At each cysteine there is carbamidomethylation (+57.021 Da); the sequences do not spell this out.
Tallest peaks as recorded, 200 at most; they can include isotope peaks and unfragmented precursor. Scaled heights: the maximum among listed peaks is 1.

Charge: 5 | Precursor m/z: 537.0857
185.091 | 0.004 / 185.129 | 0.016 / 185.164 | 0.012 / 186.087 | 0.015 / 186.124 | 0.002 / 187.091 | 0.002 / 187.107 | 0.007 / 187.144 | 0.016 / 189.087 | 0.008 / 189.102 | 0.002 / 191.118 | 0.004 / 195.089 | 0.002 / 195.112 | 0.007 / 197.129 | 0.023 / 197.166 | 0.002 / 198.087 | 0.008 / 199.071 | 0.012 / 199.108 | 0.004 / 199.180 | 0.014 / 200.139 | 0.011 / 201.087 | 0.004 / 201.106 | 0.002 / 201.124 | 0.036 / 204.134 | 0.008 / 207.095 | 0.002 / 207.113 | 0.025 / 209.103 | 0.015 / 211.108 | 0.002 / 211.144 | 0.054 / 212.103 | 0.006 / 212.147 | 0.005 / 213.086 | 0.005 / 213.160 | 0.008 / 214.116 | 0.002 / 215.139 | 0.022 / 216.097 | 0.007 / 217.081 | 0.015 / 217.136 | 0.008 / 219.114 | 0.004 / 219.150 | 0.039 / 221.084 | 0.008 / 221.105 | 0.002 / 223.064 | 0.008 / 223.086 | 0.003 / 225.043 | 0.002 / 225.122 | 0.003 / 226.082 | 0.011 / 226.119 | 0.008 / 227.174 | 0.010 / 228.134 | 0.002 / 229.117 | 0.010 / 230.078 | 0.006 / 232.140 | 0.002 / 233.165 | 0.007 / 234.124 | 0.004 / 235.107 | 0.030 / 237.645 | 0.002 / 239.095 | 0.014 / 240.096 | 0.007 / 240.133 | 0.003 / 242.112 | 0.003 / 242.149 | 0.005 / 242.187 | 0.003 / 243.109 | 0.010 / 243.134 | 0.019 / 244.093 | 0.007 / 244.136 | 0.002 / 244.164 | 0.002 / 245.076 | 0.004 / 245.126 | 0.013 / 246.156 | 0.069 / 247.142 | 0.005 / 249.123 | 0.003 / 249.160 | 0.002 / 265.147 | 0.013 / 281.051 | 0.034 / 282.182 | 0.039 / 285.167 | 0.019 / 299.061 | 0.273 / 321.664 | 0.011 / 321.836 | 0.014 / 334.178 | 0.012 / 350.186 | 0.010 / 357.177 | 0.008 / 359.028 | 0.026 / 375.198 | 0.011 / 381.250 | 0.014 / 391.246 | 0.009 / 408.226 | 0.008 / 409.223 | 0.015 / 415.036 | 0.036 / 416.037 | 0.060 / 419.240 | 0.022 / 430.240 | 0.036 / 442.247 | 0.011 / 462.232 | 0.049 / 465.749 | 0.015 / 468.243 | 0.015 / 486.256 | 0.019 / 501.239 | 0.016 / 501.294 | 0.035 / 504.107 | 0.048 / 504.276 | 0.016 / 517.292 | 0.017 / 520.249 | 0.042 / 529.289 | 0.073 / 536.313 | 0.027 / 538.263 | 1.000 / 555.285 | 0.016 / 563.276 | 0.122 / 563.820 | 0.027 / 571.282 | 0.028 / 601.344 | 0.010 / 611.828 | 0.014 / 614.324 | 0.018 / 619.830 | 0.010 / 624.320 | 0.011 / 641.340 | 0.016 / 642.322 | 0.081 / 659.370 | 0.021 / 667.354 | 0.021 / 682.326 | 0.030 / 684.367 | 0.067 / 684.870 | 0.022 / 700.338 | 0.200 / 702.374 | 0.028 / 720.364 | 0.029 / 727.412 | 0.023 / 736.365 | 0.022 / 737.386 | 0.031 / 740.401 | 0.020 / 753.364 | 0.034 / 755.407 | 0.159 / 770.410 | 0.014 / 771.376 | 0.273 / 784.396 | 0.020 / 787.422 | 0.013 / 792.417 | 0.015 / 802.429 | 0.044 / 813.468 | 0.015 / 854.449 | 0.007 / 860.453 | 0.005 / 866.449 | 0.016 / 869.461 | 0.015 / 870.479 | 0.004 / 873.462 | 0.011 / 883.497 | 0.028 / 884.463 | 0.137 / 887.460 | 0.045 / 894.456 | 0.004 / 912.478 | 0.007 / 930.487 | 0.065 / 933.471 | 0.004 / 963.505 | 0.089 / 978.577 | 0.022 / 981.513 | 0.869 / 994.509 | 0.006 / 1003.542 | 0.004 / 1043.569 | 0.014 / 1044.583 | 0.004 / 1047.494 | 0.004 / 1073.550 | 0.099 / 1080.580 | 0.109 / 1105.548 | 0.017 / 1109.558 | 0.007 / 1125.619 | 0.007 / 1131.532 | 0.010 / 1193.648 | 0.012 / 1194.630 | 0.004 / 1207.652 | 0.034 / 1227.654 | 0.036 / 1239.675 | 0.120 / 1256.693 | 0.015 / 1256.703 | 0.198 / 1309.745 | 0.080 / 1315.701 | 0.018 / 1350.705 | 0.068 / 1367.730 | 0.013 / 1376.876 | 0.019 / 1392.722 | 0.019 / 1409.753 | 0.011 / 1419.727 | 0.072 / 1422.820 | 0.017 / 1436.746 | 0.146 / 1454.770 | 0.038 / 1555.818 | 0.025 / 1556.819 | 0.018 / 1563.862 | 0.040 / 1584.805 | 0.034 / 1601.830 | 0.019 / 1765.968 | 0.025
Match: LGRDEALKLENQSFVPLAHTSEAR [0.99]
PTMs: none | Error: -0.4 ppm | Bonds covered: 18 of 23 | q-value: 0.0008 | Source protein: Fatty acid oxidation complex subunit alpha (fadB, A0A7H8UBX0) | Species: Enterobacter cloacae
Fragment matches: 185.129: AL internal, 189.087: TS internal, 197.129: VP internal, 198.087: QS-H2O internal, 199.071: SE-H2O internal, 201.087: EA internal, 207.113: SF-CO internal, 209.103: AH internal, 211.144: PL internal, 212.147: PL internal+i, 215.139: LE-CO internal, 216.097: QS internal, 217.081: SE internal, 219.150: FV-CO internal, 225.122: LE-H2O internal, 226.082: EN-H2O internal, 235.107: SF internal, 242.187: LK internal, 243.109: NQ internal, 243.134: LE internal, 244.093: EN internal, 244.136: LE internal+i, 245.076: DE internal, 246.156: y2, 247.142: FV internal, 282.182: PLA internal, 321.664: b6²⁺, 334.178: SFV internal, 357.177: LEN internal, 375.198: y3, 381.250: VPLA internal, 419.240: PLAH internal, 442.247: b4, 462.232: y4, 563.276: y5, 571.282: b5, 611.828: b11-NH3²⁺, 614.324: y11²⁺, 624.320: b6-H2O, 642.322: b6, 682.326: y6-H2O, 684.367: b12²⁺, 684.870: b12²⁺+i, 700.338: y6, 727.412: a7, 737.386: b7-H2O, 753.364: y7-H2O, 755.407: b7, 771.376: y7, 792.417: b14-H2O²⁺, 866.449: y8-H2O, 883.497: b8, 884.463: y8, 963.505: y9-H2O, 978.577: b9-H2O, 981.513: y9, 1080.580: y10, 1125.619: b10, 1227.654: y11, 1239.675: b11, 1350.705: b12-NH3, 1367.730: b12, 1436.746: b13-H2O, 1454.770: b13, 1584.805: b14-NH3, 1601.830: b14

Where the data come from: The sample analysed here came from Enterobacter cloacae. For digestion, trypsin was used. Instrument = Q Exactive Plus. The peak lists were processed by MaxQuant, which moves fragments of known charge to their 1+ m/z.